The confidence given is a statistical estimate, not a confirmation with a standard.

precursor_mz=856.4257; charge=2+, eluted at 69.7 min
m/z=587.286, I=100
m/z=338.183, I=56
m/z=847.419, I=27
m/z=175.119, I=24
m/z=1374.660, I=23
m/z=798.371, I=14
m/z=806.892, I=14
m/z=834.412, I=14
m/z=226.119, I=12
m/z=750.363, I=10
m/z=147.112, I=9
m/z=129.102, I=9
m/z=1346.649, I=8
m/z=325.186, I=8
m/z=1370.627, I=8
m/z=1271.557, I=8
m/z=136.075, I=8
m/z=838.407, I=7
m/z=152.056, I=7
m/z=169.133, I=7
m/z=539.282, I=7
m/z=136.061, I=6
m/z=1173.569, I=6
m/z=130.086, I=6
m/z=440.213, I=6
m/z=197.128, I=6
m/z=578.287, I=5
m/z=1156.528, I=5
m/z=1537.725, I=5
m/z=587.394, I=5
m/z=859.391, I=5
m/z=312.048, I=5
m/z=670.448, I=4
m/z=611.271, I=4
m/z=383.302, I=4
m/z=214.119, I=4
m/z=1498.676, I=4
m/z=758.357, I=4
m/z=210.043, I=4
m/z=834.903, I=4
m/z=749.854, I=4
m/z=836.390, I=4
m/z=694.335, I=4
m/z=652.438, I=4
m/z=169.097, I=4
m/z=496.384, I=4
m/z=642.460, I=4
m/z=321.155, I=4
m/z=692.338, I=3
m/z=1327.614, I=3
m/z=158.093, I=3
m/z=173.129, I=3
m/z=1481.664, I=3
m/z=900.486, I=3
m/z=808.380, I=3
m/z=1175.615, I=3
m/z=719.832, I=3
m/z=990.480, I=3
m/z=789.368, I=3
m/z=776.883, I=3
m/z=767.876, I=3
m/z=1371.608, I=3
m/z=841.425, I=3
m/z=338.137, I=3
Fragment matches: [(175.119, "y(1) +R"), (338.183, "y(2) +Y"), (611.271, "y(5) +GSE"), (859.391, "y(7) +FT"), (1173.569, "y(10) +GTR"), (587.286, "y(10)²⁺"), (694.335, "y(12)²⁺ +VD"), (758.357, "y(13)²⁺ +Q"), (806.892, "y(14)²⁺ +P"), (197.128, "b(2) +VP"), (325.186, "b(3) +Q"), (539.282, "b(5) +VD"), (1374.660, "b(13)"), (1537.725, "b(14) +Y"), (158.093, "y(1)-NH3"), (321.155, "y(2)-NH3"), (1156.528, "y(10)-NH3"), (1271.557, "y(11)-NH3"), (1370.627, "y(12)-NH3"), (1498.676, "y(13)-NH3"), (749.854, "y(13)-NH3²⁺"), (798.371, "y(14)-NH3²⁺"), (578.287, "b(6)-H2O"), (169.133, "a(2)"), (847.419, "precursor-H2O²⁺"), (226.119, "internal PQ"), (440.213, "internal PQVD"), (136.075, "imm Y")]
Top hit: VPQVDGTRFTGSEYR [very strong]
Molecular formula: C74H114N22O25
Monoisotopic mass: 1710.8325 Da
Matched intensity: 69%
Cleavages seen: 8 of 14
Protein match: Cytochrome b-c1 complex subunit 1, mitochondrial (ucr-1, P98080)
Species: Caenorhabditis elegans
Residues the ladder does not order: V4-D5, G6-R8, F9-T10, G11-E13

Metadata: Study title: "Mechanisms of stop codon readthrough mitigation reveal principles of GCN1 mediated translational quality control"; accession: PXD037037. Organisms in this study: Caenorhabditis elegans and Homo sapiens. Protease for the digest: trypsin. Mass spectrometer: Q Exactive HF. Fragmentation method: HCD.